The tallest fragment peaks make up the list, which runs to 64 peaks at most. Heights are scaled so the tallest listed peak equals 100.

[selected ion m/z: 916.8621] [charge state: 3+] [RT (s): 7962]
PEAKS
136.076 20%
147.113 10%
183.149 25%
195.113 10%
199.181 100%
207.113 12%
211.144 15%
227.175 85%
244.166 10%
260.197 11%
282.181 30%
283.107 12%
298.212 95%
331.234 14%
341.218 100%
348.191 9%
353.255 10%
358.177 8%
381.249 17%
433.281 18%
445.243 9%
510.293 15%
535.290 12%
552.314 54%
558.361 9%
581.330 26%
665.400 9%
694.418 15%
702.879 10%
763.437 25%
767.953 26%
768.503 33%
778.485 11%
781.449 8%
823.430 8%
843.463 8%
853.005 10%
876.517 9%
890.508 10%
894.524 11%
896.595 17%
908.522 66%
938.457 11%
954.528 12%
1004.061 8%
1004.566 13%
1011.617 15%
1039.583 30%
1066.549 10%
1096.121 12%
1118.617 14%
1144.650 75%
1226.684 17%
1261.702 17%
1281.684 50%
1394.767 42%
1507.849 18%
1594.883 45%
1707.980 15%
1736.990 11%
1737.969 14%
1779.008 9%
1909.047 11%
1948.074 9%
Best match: LIAYPIAVEALSLIYN[Ammonia-loss]KDLLPNPPK (60%)
Observed mass: 2747.564 Da
Annotated peaks:
* 147.113 = y1
* 244.166 = y2
* 341.218 = y3
* 552.314 = y5
* 665.400 = y6
* 778.485 = y7
* 1118.617 = y10
* 1281.684 = y11
* 1394.767 = y12
* 1507.849 = y13
* 1594.883 = y14
* 1707.980 = y15
* 1779.008 = y16
* 954.528 = y17(2+)
* 1004.061 = y18(2+)
* 1039.583 = y19(2+)
* 1096.121 = y20(2+)
* 1144.650 = y21(2+)
* 1261.702 = y23(2+)
* 227.175 = b2
* 298.212 = b3
* 535.290 = y5-NH3
* 199.181 = a2
* 183.149 = int. PI-CO
* 195.113 = int. PP
* 211.144 = int. PI
* 282.181 = int. PIA
* 348.191 = int. IAY
* 381.249 = int. PIAV
* 445.243 = int. IAYP
* 510.293 = int. PIAVE
* 581.330 = int. PIAVEA
* 136.076 = Imm-Y
* 1004.566 = y18(2+) M+1

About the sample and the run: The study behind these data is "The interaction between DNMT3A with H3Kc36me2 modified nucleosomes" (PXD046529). The material is from Homo sapiens. DNMT3A1(1-427):H3Kc36me2 nucleosome complex cross-linked with EDC/sulfo-NHS, high-MW SDS-PAGE bands excised, trypsin digested, StageTip desalted; EASY-Spray 50 cm C18 nanoLC, Orbitrap Fusion Lumos, DDA, HCD, high/high acquisition. Recorded for this sample: material: recombinant DNMT3A1 (1-427) in complex with H3Kc36me2 nucleosomes; treatment: EDC/sulfo-NHS cross-linking; extract: gel bands above DNMT3A1 1-427, tryptic digest. The digesting enzyme was trypsin. Instrument used: Orbitrap Fusion Lumos.